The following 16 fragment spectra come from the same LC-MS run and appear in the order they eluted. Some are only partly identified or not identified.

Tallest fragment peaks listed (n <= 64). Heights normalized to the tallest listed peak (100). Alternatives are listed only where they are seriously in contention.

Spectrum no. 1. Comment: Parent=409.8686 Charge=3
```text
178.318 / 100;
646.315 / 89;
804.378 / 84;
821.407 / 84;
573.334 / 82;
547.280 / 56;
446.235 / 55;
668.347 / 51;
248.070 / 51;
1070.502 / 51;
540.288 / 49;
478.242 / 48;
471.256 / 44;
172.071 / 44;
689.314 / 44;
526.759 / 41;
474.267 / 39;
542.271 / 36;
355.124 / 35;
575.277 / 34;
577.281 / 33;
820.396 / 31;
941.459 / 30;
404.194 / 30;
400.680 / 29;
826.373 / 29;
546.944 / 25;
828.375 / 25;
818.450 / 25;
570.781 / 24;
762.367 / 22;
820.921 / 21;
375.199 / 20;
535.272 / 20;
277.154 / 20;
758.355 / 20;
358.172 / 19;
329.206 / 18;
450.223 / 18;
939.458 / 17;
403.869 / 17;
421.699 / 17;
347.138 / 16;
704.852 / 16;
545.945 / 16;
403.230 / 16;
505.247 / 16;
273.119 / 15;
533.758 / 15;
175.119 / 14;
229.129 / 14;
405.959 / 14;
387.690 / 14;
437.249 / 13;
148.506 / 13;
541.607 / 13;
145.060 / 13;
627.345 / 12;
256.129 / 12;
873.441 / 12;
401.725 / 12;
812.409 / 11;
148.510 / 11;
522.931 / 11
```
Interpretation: SGQIHQC(cam)LER - 0.99
Precursor mass error: +1.1 ppm; Cleavages seen: 9 of 9; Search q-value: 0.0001; Residues the ladder does not order: none
What each peak is:
668.347 c6
1070.502 c9
540.288 c5
478.242 y7++
689.314 z5
542.271 y8++
941.459 c8
404.194 p-NH3+++
826.373 z6
828.375 c7
570.781 y9++
939.458 z7
421.699 y6++
403.230 c4
505.247 b5-H2O
273.119 b3
533.758 y8-NH3++
175.119 y1
145.060 b2

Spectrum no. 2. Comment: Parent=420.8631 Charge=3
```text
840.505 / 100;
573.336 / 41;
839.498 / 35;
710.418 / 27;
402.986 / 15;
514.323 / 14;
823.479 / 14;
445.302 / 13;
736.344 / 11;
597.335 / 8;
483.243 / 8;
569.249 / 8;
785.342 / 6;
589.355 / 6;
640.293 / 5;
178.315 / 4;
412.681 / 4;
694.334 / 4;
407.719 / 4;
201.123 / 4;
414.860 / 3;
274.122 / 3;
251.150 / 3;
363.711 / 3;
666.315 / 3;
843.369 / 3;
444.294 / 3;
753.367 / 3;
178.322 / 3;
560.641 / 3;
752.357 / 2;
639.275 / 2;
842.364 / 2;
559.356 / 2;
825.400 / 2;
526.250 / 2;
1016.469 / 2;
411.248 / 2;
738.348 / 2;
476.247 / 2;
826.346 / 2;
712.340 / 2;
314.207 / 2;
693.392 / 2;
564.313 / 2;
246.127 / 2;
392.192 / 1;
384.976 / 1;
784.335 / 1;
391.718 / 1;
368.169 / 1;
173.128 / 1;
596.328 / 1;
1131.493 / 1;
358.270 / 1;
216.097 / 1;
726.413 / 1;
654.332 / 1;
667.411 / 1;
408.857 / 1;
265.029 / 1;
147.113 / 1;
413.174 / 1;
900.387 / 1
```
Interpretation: TKDGGFETYDK - 0.90
Precursor mass error: +0.4 ppm; Cleavages seen: 7 of 10; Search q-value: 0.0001; Residues the ladder does not order: T1-D3, T8-Y9
What each peak is:
785.342 y6-NH3
414.860 p-H2O+++
843.369 z7
752.357 c7
639.275 z5
842.364 y7-NH3
526.250 y4
1016.469 c9
476.247 c5
368.169 b7++
1131.493 c10
147.113 y1
900.387 z8

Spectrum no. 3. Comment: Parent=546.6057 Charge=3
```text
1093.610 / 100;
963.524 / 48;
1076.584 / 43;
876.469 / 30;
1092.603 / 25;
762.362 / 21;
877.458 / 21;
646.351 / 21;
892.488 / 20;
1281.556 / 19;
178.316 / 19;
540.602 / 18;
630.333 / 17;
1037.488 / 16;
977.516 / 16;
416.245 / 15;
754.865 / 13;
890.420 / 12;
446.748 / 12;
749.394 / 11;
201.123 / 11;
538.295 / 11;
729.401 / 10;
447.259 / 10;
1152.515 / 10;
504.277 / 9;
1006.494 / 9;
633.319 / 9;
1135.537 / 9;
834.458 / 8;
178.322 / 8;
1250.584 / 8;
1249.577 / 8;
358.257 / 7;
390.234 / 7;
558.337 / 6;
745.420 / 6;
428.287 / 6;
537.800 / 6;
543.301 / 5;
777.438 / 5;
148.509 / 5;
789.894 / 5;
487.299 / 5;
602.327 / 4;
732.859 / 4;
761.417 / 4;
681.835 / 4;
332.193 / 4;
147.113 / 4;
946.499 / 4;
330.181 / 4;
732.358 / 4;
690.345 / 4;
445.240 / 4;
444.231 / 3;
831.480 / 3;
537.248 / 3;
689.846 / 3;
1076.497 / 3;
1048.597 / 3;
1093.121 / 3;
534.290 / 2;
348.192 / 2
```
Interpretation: TGTLNEEQFDEKVK - 0.99
Precursor mass error: +0.5 ppm; Cleavages seen: 11 of 13; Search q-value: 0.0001; Residues the ladder does not order: T1-G2, K12-V13
What each peak is:
762.362 c7
877.458 z7
1281.556 c11
540.602 p-H2O+++
1037.488 c9
754.865 c13++
890.420 c8
749.394 z6
1152.515 c10
504.277 c5
1006.494 z8
633.319 c6
1135.537 z9
1250.584 z10+H
1249.577 z10
358.257 z3
390.234 c4
487.299 z4
602.327 z5
732.859 z12++ M+1
681.835 z11++
147.113 y1
732.358 z12++
690.345 y11++ M+1
689.846 y11++
Probable second peptide in the scan: VTFVSVQGQK (2+, m/z 546.81): b2 201.123, y3 332.193, b3 348.192, b4 447.259, b5 534.290, y6 646.351, y7 745.420, b7 761.417, y8 892.488, b9 946.499

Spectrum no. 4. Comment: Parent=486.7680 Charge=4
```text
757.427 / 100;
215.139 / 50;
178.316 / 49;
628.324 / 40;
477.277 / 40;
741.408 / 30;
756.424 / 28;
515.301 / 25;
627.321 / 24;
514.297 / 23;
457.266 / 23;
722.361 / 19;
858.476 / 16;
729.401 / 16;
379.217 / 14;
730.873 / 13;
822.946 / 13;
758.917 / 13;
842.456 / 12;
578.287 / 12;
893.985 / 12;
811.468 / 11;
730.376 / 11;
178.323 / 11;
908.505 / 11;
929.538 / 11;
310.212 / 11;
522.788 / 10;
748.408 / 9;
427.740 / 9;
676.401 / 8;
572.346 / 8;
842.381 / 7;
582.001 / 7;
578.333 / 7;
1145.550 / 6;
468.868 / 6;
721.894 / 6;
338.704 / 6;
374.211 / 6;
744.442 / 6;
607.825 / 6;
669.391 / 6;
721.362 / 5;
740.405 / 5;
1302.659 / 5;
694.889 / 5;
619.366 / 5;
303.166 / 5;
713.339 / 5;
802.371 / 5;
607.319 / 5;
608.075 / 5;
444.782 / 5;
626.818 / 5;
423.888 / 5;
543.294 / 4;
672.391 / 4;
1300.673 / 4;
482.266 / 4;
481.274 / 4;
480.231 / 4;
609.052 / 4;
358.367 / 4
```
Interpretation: SKFTIVIVTHNMQQAAR - 0.99
Precursor mass error: +0.9 ppm; Cleavages seen: 9 of 16; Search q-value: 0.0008; Residues the ladder does not order: S1-T4, I5-V6, T9-H10, N11-M12
What each peak is:
379.217 c3-H
822.946 c14++
758.917 c13++
578.287 y10++
893.985 c16++
676.401 b6
572.346 c10++
338.704 b6++
694.889 c12++
802.371 z7
444.782 b8++
626.818 z11++
543.294 b14+++
482.266 p-H2O++++
481.274 c4

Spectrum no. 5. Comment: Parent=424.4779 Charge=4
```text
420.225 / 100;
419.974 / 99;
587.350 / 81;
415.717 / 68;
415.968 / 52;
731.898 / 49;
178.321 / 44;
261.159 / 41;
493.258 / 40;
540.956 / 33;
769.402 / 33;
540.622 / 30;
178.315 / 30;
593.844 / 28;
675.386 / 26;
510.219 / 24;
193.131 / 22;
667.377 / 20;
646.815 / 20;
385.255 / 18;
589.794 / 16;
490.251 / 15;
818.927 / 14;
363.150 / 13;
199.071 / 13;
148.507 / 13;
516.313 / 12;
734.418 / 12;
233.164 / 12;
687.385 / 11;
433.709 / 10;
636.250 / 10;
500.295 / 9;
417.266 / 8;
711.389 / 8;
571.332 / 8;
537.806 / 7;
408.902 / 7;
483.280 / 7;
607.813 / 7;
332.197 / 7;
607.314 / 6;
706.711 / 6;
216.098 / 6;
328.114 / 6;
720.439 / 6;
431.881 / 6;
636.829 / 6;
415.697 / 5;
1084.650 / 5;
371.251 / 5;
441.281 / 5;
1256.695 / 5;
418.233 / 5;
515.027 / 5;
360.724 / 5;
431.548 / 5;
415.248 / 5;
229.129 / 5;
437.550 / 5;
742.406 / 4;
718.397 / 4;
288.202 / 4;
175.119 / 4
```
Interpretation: ESEFKPLHDINPLR - 0.99
Precursor mass error: +2.2 ppm; Cleavages seen: 9 of 13; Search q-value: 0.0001; Residues the ladder does not order: E1-S2, P6-H8, D9-I10
What each peak is:
420.225 p-H2O++++ M+1
419.974 p-H2O++++
731.898 z12++
493.258 c8++
769.402 c13++
593.844 z10++
675.386 y11++
510.219 c4
193.131 y3++
667.377 z11++
646.815 b11-H2O++
385.255 y3
589.794 b10-H2O++
363.150 c3
199.071 b2-H2O
711.389 z6
537.806 y9++
483.280 z4
607.813 c10++ M+1
607.314 c10++
328.114 b3-H2O
437.550 b11+++
288.202 y2
175.119 y1

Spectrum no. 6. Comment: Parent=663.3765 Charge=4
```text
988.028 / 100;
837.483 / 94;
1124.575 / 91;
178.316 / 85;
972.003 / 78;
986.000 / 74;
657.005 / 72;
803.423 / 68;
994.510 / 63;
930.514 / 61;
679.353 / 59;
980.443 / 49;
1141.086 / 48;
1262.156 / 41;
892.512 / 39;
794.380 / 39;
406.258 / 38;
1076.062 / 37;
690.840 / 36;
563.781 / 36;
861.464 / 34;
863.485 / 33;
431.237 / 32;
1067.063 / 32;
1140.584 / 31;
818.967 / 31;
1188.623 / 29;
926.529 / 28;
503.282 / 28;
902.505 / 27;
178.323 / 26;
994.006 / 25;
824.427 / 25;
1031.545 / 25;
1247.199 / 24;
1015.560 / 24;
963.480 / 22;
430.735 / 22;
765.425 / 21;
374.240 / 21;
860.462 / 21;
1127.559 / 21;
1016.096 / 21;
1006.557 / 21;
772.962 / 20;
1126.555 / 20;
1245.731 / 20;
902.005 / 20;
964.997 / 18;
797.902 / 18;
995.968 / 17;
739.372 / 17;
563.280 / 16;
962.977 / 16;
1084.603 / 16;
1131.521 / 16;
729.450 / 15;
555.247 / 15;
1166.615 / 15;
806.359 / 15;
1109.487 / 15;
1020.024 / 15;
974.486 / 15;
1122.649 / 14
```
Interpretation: VPAQASLLEVPEKEKAPLLEGIYR - 0.90
Precursor mass error: +1.0 ppm; Cleavages seen: 6 of 23; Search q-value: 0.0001; Residues the ladder does not order: V1-A5, S6-E9, V10-P11, E12-K15, A16-L19, E20-Y23
What each peak is:
818.967 c15++
926.529 c9
1247.199 c23++
1015.560 z9
765.425 z13++
1016.096 c19++
1084.603 z19++
1122.649 c11

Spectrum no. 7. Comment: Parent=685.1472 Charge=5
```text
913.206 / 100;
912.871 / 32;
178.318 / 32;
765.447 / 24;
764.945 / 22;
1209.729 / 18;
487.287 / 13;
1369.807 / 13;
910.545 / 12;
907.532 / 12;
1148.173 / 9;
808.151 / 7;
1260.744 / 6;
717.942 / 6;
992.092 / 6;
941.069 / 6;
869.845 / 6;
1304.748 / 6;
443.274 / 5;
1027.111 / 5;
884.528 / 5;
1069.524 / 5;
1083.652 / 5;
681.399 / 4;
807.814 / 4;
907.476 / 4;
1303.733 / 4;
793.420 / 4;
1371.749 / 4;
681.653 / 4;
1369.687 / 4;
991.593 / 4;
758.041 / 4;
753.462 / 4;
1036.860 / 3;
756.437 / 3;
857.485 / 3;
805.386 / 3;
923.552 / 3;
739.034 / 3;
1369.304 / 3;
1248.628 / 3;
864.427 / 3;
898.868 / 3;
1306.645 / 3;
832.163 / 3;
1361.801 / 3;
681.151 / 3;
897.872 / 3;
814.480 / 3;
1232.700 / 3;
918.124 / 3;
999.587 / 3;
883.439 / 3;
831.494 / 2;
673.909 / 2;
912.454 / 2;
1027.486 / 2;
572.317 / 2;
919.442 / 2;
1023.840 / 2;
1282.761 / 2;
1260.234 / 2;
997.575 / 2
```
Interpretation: ISHLGYSYITGTFKDLDGKFSFDAAKPEDAK - 0.60
What each peak is:
907.476 c16++
793.420 c14++
805.386 z15++
918.124 c25+++
883.439 z24+++
912.454 b25+++
919.442 z17++

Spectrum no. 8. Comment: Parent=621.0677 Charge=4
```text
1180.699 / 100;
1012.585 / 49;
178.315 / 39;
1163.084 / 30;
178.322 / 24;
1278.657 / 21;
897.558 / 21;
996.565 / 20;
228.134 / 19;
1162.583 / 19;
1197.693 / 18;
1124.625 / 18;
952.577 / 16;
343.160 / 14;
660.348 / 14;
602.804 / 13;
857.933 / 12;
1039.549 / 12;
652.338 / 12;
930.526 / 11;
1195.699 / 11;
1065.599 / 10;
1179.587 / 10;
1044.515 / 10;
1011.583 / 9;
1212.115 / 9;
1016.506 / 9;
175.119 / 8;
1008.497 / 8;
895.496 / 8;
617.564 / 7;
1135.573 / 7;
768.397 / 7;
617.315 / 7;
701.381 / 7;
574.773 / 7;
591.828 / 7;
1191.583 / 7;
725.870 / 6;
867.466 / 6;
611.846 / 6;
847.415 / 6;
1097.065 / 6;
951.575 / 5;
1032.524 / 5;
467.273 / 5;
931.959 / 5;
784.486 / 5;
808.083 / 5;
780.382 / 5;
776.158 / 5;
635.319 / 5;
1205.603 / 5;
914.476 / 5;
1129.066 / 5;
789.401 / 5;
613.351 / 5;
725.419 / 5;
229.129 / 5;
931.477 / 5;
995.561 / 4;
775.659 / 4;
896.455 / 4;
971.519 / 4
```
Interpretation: AHLGAQPPNEFVALDHLLHDMR - 0.99
Precursor mass error: +1.4 ppm; Cleavages seen: 14 of 21; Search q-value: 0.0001; Residues the ladder does not order: L3-A5, N9-E10, A13-D15, L18-H19
What each peak is:
1278.657 c12
660.348 y11++
602.804 z10++
857.933 c16++
1039.549 c19++
652.338 z11++
1179.587 c11
1016.506 y17++
175.119 y1
1008.497 z17++
768.397 z6
725.870 z12++
847.415 z14++
1097.065 c20++
1032.524 c10
467.273 c5
635.319 y16+++
1205.603 y21++
914.476 c17++
1129.066 z20++
789.401 c15++

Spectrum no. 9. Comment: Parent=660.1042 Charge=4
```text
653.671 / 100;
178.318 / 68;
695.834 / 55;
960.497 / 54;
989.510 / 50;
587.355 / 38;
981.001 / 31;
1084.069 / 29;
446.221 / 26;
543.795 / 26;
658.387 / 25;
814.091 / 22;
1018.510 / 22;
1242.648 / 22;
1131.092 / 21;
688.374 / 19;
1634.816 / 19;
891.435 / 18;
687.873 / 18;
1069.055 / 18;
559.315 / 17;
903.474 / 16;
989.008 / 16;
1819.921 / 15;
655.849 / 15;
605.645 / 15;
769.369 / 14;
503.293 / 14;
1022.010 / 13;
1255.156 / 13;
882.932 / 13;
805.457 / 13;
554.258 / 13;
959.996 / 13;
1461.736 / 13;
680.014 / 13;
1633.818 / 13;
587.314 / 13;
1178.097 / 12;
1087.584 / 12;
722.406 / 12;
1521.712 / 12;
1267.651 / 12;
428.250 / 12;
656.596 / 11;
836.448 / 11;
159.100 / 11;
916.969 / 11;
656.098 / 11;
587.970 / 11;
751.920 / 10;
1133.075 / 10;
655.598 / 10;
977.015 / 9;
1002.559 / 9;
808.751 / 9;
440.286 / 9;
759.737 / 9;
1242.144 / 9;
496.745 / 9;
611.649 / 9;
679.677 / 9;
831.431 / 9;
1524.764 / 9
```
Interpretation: LRSEQGLPVHMPDSLTAFGINGGIK - 0.90
Precursor mass error: +5.0 ppm; Cleavages seen: 8 of 24; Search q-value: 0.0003; Residues the ladder does not order: L1-S3, Q5-G6, L7-T16, N21-K25
What each peak is:
1084.069 c20++
658.387 y7
688.374 c6
655.849 p-NH3++++
503.293 c4
805.457 y8
680.014 b19+++ M+1
916.969 b17++
656.098 p-NH3++++ M+1
587.970 b16+++
1133.075 z22++
655.598 p-H2O++++
611.649 b17+++
679.677 b19+++

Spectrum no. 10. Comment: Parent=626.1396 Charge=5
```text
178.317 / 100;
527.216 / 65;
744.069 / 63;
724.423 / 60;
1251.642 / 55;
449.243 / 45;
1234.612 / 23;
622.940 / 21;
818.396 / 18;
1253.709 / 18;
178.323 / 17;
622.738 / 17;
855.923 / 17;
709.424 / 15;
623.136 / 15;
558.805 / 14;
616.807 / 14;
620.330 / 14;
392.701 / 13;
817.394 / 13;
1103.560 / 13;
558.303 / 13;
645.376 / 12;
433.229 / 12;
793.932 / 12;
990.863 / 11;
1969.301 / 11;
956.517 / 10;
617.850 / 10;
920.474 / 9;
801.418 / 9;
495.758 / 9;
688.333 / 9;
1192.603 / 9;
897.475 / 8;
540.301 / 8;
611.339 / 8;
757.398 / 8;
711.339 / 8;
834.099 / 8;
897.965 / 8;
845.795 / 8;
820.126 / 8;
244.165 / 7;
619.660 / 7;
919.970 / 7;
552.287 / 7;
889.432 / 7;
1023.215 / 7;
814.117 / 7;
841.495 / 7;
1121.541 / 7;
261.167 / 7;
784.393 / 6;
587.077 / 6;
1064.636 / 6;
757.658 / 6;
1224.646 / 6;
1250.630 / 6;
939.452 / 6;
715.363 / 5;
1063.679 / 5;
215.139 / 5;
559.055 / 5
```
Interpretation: RSEPNSLLPENLNDNKIINQLIDLHAR - 0.90
Precursor mass error: +1.1 ppm; Cleavages seen: 8 of 26; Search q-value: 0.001; Residues the ladder does not order: E3-S6, P9-N15, N19-R27
What each peak is:
744.069 y19+++
449.243 b8++
622.940 p-NH3^5 M+1
622.738 p-NH3^5
855.923 c15++
709.424 z12++
623.136 p-NH3^5 M+2
392.701 b7++
645.376 z11++
990.863 y26+++
956.517 z25+++
920.474 c16++ M+1
801.418 c7
688.333 c6
897.475 b8
540.301 y9++
919.970 c16++
814.117 z21+++
261.167 c2
784.393 b7

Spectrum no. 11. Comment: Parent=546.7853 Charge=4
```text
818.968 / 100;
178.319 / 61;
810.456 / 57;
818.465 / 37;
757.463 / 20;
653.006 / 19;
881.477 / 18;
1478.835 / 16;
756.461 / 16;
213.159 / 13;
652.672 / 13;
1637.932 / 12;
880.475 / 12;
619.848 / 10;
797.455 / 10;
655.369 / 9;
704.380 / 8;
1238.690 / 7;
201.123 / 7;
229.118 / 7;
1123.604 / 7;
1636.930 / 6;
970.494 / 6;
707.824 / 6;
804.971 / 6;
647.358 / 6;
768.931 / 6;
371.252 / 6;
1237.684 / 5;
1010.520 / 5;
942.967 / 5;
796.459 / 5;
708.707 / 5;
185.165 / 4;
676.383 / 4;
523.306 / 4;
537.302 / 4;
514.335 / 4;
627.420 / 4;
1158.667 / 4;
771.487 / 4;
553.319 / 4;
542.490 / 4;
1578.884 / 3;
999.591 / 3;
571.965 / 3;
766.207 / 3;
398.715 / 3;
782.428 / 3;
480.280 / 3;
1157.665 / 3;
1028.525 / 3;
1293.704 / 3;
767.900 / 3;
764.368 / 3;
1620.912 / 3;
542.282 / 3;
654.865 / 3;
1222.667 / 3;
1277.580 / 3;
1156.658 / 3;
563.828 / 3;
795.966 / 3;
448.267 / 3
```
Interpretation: DIELYSLC(cam)EHHLLPFIGK - 0.90
Precursor mass error: +1.6 ppm; Cleavages seen: 9 of 17; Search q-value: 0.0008; Residues the ladder does not order: D1-I2, E3-L4, S6-E9, L13-P14, I16-K18
What each peak is:
653.006 y16+++ M+1
652.672 y16+++
201.123 a2
229.118 b2
970.494 z16++
707.824 c11++
942.967 c15++
523.306 z9++
771.487 z7
571.965 y14+++
767.900 z13++
764.368 c12++
542.282 p-H2O++++
1277.580 c10
448.267 z4

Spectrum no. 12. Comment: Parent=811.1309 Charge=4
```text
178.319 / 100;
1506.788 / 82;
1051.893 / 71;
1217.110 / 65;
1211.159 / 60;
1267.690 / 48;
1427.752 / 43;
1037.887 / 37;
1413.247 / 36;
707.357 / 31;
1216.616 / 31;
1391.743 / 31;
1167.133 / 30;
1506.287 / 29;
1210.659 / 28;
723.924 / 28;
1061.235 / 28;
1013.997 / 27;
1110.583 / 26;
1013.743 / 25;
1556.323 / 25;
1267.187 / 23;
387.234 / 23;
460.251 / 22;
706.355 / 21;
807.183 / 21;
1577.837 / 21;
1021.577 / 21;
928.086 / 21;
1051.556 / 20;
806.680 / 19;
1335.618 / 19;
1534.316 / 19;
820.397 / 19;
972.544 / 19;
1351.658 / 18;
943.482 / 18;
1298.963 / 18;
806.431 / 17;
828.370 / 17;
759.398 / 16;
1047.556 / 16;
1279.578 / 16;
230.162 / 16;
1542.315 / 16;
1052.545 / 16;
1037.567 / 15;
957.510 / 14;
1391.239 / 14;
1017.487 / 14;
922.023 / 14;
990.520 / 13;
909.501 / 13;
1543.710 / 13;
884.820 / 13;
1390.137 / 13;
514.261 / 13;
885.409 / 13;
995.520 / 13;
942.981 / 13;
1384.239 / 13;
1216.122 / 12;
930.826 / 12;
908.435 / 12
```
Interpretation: KGFDSLNEADDLEEDYLDRAWGLEPTSR - 0.60
What each peak is:
460.251 y4
928.086 b24+++
1335.618 c23++
828.370 b21+++
759.398 y7
1017.487 z17++

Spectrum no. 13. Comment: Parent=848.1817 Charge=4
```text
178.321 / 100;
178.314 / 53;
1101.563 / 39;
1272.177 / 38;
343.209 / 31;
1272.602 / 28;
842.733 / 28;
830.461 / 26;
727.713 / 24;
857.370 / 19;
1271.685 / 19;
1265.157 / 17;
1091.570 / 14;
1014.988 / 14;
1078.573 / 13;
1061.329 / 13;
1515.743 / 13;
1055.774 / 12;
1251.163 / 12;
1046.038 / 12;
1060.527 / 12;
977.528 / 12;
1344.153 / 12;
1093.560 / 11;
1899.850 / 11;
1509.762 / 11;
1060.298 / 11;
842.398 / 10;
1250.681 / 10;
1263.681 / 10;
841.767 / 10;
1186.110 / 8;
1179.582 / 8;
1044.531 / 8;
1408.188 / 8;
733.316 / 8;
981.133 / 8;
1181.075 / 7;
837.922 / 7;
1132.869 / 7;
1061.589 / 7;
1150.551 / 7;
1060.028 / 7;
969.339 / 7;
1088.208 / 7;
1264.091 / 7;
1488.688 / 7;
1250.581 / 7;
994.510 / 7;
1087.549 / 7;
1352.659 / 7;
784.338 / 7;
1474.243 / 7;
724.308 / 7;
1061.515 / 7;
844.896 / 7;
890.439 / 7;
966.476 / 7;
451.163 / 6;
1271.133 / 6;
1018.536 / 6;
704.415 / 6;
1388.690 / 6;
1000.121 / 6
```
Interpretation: VPFVPFFLEGVGGHPELM(ox)QADGLHPAVAAQDK - 0.60
What each peak is:
1271.685 b12-H2O
1515.743 z29++
1344.153 z26++
1093.560 c20++
1179.582 c22++
1087.549 c31+++
1474.243 y28++
704.415 c6
1388.690 c26++

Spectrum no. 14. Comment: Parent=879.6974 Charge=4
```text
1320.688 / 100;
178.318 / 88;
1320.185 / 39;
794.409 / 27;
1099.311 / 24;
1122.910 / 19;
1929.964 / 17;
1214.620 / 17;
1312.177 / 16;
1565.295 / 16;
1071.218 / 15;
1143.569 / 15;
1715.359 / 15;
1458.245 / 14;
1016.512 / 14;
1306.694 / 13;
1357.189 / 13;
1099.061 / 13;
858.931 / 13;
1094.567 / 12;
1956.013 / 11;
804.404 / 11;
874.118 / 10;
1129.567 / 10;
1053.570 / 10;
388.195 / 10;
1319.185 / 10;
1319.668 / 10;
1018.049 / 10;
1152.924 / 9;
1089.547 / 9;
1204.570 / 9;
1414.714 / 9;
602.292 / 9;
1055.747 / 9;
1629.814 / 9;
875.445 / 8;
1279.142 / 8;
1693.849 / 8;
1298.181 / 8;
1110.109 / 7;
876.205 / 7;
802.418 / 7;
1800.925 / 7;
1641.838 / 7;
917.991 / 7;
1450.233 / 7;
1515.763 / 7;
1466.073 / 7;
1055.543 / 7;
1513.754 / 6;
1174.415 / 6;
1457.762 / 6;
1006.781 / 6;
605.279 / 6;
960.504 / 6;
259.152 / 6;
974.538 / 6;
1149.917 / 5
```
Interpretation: AM(ox)AAIQANREDLALEVAEAISTLTNERDVEQK - 0.99
Precursor mass error: +0.9 ppm; Cleavages seen: 16 of 31; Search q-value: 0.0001; Residues the ladder does not order: A3-I5, A7-N8, L12-L14, E15-A17, A19-R27
What each peak is:
794.409 z14++
1929.964 c18
1214.620 z22++
1565.295 c29++
1143.569 z31+++
1458.245 c27++
1016.512 y18++
1357.189 z24++
858.931 z15++
1094.567 z30+++
804.404 c8
1129.567 c31+++
388.195 z3
1089.547 c10
1204.570 c11
602.292 b6
1629.814 c30++
875.445 p-NH3++++
1279.142 z23++
1693.849 c31++
802.418 y14++
1800.925 c17
1515.763 c28++
1513.754 z27++
960.504 c9
259.152 z2

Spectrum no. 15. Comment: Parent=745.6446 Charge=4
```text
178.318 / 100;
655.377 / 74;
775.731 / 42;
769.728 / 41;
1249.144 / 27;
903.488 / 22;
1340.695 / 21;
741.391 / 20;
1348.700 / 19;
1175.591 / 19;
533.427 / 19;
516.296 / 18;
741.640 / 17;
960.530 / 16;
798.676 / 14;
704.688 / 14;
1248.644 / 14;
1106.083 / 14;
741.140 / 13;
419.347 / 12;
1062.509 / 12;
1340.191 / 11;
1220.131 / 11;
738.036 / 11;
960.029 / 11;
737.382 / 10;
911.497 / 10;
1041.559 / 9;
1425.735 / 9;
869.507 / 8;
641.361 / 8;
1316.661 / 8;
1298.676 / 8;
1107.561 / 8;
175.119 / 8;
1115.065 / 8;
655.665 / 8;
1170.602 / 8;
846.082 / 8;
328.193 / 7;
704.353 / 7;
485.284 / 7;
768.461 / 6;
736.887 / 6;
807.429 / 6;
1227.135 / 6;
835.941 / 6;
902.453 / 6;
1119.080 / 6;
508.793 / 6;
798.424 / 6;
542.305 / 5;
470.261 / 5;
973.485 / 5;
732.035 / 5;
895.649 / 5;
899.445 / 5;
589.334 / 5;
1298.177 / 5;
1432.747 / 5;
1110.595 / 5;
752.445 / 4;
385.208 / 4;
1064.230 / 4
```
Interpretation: LNGEPLEEYLKPVGGGYFFTLPGVTGPK - 0.99
Precursor mass error: +2.1 ppm; Cleavages seen: 16 of 27; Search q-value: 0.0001; Residues the ladder does not order: L1-L6, K11-G15, Y17-F18, G26-P27
What each peak is:
655.377 y7
1249.144 c23++ M+1
903.488 z18++
1340.695 b25++ M+1
741.391 p-H2O++++ M+1
1348.700 c25++
1175.591 c10
741.640 p-H2O++++ M+2
960.530 z19++ M+1
1248.644 c23++
1106.083 z21++
741.140 p-H2O++++
1062.509 c9
1340.191 b25++
1220.131 c22++
960.029 z19++
911.497 y18++
1041.559 z20++
1425.735 c27++
869.507 y9
641.361 c6
1298.676 c24++ M+1
1115.065 c20++
1170.602 z22++
328.193 y7++
485.284 z5
768.461 y8
807.429 c15++
835.941 c16++
508.793 y10++
542.305 z6
973.485 b18-H2O++
899.445 c8
1298.177 c24++
752.445 z8
385.208 y4-NH3

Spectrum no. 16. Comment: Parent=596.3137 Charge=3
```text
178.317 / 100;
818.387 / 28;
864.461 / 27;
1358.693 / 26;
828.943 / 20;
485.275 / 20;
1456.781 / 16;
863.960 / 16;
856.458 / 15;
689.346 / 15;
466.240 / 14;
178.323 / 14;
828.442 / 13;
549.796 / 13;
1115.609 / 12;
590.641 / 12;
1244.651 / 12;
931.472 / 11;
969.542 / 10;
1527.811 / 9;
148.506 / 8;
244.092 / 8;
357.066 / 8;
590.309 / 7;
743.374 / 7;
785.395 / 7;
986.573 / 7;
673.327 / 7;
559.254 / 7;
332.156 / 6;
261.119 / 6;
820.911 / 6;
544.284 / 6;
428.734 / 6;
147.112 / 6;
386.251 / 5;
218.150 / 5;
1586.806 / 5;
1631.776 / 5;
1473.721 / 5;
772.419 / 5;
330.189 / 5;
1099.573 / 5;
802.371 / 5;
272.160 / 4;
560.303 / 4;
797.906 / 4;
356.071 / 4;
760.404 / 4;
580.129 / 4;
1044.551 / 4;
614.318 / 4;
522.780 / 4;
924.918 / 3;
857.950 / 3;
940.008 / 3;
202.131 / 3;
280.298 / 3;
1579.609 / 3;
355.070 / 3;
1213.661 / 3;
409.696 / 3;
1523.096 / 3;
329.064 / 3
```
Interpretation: DQAMILALLEENDLAK - 0.99
Precursor mass error: +0.6 ppm; Cleavages seen: 14 of 15; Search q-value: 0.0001; Residues the ladder does not order: M4-I5
What each peak is:
818.387 y7
1358.693 c12
828.943 z15++ M+1
1456.781 z13
856.458 b8
689.346 y6
466.240 y8++
828.442 z15++
590.641 p-NH3+++
1244.651 c11
931.472 y8
969.542 b9
1527.811 z14
244.092 b2
590.309 p-H2O+++
743.374 b7
986.573 c9
673.327 z6
559.254 b5
332.156 c3
261.119 c2
544.284 z5
147.112 y1
218.150 y2
1586.806 c14
1473.721 c13
772.419 y14++
1099.573 z10
802.371 z7
560.303 y5
760.404 c7
1044.551 y9
522.780 y9++
202.131 z2
1213.661 z11+H
409.696 y7++

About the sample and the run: The enzyme used for digestion was trypsin. Fragmentation | EThcD.